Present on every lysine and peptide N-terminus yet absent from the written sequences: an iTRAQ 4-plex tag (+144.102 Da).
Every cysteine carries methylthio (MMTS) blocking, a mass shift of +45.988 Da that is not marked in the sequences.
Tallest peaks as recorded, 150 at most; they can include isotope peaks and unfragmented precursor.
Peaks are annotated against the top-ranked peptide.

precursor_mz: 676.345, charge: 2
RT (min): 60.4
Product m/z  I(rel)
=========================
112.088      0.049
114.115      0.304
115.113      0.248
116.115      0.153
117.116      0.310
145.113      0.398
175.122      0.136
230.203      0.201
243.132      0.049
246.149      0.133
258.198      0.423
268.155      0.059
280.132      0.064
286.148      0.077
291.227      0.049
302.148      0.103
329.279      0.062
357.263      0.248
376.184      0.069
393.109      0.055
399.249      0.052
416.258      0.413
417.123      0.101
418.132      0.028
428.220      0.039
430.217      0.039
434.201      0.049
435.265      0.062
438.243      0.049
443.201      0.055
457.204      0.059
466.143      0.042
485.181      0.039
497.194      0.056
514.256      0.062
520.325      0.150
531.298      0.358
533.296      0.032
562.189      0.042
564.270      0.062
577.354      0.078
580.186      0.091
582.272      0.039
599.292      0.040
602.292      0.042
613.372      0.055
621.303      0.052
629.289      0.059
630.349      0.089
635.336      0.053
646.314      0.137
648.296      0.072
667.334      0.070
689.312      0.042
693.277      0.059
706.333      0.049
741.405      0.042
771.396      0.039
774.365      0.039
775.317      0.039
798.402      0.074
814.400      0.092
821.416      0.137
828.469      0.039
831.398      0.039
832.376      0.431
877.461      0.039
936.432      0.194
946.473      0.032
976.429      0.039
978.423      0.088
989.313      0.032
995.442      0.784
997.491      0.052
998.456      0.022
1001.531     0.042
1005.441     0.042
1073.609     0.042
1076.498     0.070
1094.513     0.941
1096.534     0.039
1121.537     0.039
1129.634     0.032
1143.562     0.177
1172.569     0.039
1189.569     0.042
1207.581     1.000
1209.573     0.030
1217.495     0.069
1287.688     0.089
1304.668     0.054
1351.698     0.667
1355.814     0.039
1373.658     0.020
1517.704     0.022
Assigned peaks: 175.122: y1 | 416.258: y3 | 531.298: y4 | 646.314: y5 | 832.376: y7 | 995.442: y8 | 1094.513: y9 | 258.198: b1 | 357.263: b2 | 520.325: b3 | 577.354: b4 | 821.416: b6 | 936.432: b7 | 286.148: y2-NH3 | 514.256: y4-NH3 | 629.289: y5-NH3 | 978.423: y8-NH3 | 1076.498: y9-H2O | 667.334: p-H2O²⁺ | 1351.698: p | 417.123: int. GEDD | 112.088: immonium R-NH3 | 114.115: reporter ion | 115.113: reporter ion | 116.115: reporter ion | 117.116: reporter ion
Best match: IVYGEDDLQR - 99%
Mods: only the fixed ones
Formula: C56[13C]3H94N15[15N]O20
Theoretical neutral mass: 1350.6901 Da
Share of listed intensity explained: 57%
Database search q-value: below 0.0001
Source protein: Carbamoyl phosphate synthase large chain (carB, A0A2W1K5Q4)
Species: Acidithiobacillus ferrooxidans
Residues the ladder does not order: L8-Q9

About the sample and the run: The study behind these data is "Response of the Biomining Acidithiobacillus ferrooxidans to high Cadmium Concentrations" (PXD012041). The origin of the sample is Acidithiobacillus ferrooxidans ATCC 53993. Proteolysis was carried out with trypsin. Spectra from TripleTOF 5600.